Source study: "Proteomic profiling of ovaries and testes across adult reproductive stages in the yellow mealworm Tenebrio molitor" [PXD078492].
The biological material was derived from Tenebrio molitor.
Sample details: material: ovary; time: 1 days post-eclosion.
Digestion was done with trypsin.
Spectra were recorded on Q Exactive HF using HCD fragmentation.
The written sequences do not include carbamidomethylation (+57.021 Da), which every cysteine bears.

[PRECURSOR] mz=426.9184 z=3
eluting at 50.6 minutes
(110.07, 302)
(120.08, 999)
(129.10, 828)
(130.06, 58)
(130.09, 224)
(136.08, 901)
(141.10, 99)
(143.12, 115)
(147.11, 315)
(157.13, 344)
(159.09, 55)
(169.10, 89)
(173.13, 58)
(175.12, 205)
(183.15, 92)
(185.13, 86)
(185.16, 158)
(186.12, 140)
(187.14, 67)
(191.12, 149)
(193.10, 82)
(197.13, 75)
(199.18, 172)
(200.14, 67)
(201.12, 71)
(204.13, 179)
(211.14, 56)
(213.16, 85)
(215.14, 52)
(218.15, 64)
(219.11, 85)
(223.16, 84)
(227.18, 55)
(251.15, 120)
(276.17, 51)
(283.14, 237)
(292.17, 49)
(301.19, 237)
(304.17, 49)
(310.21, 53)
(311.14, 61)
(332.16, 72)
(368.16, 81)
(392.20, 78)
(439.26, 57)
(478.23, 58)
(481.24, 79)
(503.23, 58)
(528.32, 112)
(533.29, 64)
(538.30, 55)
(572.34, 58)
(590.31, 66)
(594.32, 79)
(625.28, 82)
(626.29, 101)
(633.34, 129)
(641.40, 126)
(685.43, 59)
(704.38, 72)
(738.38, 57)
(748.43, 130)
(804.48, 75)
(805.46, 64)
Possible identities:
  ITEHIIIGTPGK: possible, 50%
  LTEHIIIGTPGK: possible, 50%
Leucine and isoleucine cannot be told apart here.
Measured neutral mass: 1277.733 Da
Matched peaks, taking the likeliest candidate:
| m/z | ion |
|---|---|
| 110.07 | Imm-H |
| 129.10 | y1-H2O+ |
| 130.09 | y1-NH3+ |
| 147.11 | y1+ |
| 186.12 | y2-H2O+ |
| 187.14 | a2+ |
| 197.13 | b2-H2O+ |
| 204.13 | y2+ |
| 215.14 | b2+ |
| 301.19 | y3+ |
| 439.26 | b8++ |
| 481.24 | b4+ |
| 572.34 | y6+ |
| 594.32 | b5+ |
| 685.43 | y7+ |